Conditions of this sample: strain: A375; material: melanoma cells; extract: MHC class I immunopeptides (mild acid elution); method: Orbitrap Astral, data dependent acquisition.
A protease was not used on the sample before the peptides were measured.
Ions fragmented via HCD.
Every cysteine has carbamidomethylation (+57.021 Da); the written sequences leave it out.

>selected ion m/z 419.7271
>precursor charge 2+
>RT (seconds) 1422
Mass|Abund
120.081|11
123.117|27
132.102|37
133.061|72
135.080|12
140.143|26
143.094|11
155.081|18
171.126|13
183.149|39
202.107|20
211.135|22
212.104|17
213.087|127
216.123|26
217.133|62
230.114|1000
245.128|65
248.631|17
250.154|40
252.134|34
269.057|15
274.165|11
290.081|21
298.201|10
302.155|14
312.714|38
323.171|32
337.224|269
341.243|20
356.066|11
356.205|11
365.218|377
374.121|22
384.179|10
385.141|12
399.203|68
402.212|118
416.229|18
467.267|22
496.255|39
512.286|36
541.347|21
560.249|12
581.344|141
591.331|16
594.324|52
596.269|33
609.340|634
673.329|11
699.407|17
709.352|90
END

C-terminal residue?
N, that is, asparagine.

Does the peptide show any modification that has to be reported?
No modification to report.

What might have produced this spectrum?
1. PFPGPIPN | high, 99%

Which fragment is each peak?
imm F 120.081 | y1 133.061 | internal PG 155.081 | y2-H2O 212.104 | y2-NH3 213.087 | a2 217.133 | y2 230.114 | b2 245.128 | internal PGP 252.134 | internal FPG 302.155 | internal PGPI 365.218 | b4 399.203 | b5 496.255 | a6 581.344 | b6-H2O 591.331 | y6 594.324 | b6 609.340